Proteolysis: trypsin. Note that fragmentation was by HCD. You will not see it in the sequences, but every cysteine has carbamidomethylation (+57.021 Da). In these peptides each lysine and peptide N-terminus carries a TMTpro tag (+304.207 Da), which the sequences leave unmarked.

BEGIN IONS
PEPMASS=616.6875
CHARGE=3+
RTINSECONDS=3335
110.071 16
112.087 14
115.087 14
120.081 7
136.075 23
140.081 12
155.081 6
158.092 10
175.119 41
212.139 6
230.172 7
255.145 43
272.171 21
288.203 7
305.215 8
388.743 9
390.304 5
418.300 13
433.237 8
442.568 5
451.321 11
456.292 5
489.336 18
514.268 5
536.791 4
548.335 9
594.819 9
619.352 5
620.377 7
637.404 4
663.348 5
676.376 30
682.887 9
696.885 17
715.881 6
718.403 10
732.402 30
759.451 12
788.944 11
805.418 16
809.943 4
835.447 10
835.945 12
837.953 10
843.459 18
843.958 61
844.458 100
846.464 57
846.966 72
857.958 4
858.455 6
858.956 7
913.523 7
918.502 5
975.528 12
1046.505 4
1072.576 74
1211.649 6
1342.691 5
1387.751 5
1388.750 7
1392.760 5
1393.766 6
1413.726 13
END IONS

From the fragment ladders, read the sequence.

Precursor record: m/z 616.6875 | charge 3+ | neutral mass 1847.041 Da.

With water plus a proton (19.018) as the starting point, the y ladder from the C-terminus reads:
y1 175.119: +156.101 = R
y2 272.171: +97.052 = P
y4 456.292: +184.121 = a gap consistent with A + L/I
y5 619.352: +163.060 = Y
y6 676.376: +57.024 = G
y7 805.418: +129.042 = E
y8 918.502: +113.084 = L/I
y9 975.528: +57.026 = G
y10 1072.576: +97.048 = P
End of the y ladder to MH+: 775.47 = residues not identified by this step

b series, reading in from the N-terminus, initial value a proton (1.007):
b1 418.300: +417.293 = L/I with the terminal +304.21
b2 489.336: +71.036 = A
b3 620.377: +131.041 = M
b? 1392.760: +772.383 = residues not identified by this step

From b 620.377, y 1072.576 and the neutral mass: 156.10 = R

Partial sequence: LAMRPGLEGY[184.121 Da]PR. L is written for L/I.

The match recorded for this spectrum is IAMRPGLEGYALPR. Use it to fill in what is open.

184.121: AL, 184.121 by calculation
Calculated mass 1847.041 Da; observed 1847.041 Da.

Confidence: 99%
What each peak is: y1 at 175.119, y2 at 272.171, y4 at 456.292, y5 at 619.352, y6 at 676.376, y7 at 805.418, y8 at 918.502, y9 at 975.528, y10 at 1072.576, y10^2+ at 536.791, y13^2+ at 715.881, b1 at 418.300, b2 at 489.336, b3 at 620.377, b4^2+ at 388.743, b10 at 1392.760, b10^2+ at 696.885, b11^2+ at 732.402, b12^2+ at 788.944, y1-NH3 at 158.092, y2-NH3 at 255.145, y11-NH3 at 1211.649, y12-NH3 at 1342.691, y13-NH3 at 1413.726, b4-NH3 at 759.451, b6-NH3 at 913.523, a1 at 390.304, internal-PG at 155.081, Imm-R-NH3 at 112.087, Imm-Y at 136.075, intact tag at 305.215, b10 13C at 1393.766